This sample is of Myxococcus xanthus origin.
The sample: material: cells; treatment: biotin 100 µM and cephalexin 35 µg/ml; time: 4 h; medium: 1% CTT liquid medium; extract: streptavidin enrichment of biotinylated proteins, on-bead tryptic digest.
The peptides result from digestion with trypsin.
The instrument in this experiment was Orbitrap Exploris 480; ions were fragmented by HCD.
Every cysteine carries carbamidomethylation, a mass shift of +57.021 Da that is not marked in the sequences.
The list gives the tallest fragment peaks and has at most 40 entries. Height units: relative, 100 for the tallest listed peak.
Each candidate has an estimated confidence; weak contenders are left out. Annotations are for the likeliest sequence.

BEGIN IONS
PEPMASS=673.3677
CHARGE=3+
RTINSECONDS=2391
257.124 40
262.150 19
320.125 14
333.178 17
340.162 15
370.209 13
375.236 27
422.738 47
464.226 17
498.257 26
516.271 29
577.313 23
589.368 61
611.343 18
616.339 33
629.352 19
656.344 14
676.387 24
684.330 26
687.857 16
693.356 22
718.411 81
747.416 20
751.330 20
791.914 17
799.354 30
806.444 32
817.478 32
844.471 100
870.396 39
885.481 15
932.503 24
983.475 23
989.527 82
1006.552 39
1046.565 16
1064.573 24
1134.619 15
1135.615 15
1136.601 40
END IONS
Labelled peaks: y6 684.33, y7 +D 799.35, y8 +A 870.40, y9 +L 983.48, b3 +NAA 257.12, b4 +L 370.21
Leading candidate: NAALPILASALLADGTSTYR
Certainty: probable, 90%
Mods: none; Theoretical neutral mass: 2017.0844 Da; Explained intensity: 14%; Backbone bonds with an ion: 6 of 19; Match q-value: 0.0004; Protein match: UDP-N-acetylglucosamine 1-carboxyvinyltransferase (murA, Q1D2Q7); Organism: Myxococcus xanthus; Observed mass: 2017.081 Da
Another precursor seems to contribute: TATELIQQFGDVETLLSR [z=3] - y2 262.15, y3 375.24, y5 589.37, b6 629.35, y6 718.41, y7 817.48, y8 932.50, y9 989.53, y10 1136.60